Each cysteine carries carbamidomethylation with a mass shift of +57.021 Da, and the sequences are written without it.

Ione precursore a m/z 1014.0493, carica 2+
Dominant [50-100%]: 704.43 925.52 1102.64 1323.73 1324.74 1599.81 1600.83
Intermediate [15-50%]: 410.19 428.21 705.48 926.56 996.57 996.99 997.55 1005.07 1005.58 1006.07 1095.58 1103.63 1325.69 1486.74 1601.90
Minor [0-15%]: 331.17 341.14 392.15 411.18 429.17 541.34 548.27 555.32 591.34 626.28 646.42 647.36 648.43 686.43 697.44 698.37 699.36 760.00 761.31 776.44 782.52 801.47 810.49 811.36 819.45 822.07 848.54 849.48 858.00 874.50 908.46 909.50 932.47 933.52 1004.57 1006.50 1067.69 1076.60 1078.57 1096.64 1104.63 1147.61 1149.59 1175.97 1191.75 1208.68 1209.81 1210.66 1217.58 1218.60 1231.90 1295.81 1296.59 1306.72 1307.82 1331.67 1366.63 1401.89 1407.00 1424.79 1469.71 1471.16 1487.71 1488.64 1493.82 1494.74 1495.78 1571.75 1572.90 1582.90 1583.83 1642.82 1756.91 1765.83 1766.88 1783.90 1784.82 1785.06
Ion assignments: {"y3 +SPK": 331.17, "y4 +P": 428.21, "y5 +L": 541.34, "y6 +Y": 704.43, "y7 +D": 819.45, "y8 +L": 932.47, "y10 +AV": 1102.64, "y11 +D": 1217.58, "y13 +AL": 1401.89, "y15 +QA": 1600.83, "y17 +GV": 1756.91, "b5": 555.32, "b6 +A": 626.28, "b7 +A": 697.44, "b8 +L": 810.49, "b9 +D": 925.52, "b10 +A": 996.57, "b11 +V": 1095.58, "b12 +L": 1208.68, "b13 +D": 1323.73, "b14 +Y": 1486.74, "b15 +L": 1599.81, "b17 +PS": 1783.90, "y6-H2O": 686.43, "y15-NH3": 1583.83, "b4-NH3": 410.19, "b9-NH3": 908.46, "b11-NH3": 1078.57, "b12-NH3": 1191.75, "b13-NH3": 1306.72, "b14-NH3": 1469.71, "b17-NH3": 1766.88, "a8": 782.52, "prec-H2O²⁺": 1005.07, "y4 isotope": 429.17, "y6 isotope": 705.48, "b8 isotope": 811.36, "b9-NH3 isotope": 909.50, "b9 isotope": 926.56, "y8 isotope": 933.52, "b11 isotope": 1096.64, "y10 isotope": 1103.63, "b12 isotope": 1209.81, "y11 isotope": 1218.60, "b13-NH3 isotope": 1307.82, "b13 isotope": 1324.74, "b14 isotope": 1487.71, "y15 isotope": 1601.90, "b17 isotope": 1784.82}
ID: NRGVQAALDAVLDYLPSPK
Probability: 99%
Formula: C90H147N25O28; Calculated monoisotopic mass: 2026.0847 Da; Mass error: -0.3 ppm; Bonds covered: 15 of 18; Protein: Elongation factor G (fusA, A0A1E7YXP9); Protein positions: 272-290; Order taken from the database: N1-R2, G3-V4, P18-K19

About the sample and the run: Derived from Acidithiobacillus caldus. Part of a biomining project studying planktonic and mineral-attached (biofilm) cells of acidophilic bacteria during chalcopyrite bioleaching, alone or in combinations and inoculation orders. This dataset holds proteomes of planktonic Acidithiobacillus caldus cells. Conditions of this sample: material: planktonic cells. Proteins were digested with trypsin. Acquisition instrument: LTQ Orbitrap Elite. Fragment masses are of low resolution, good to about 0.5 m/z.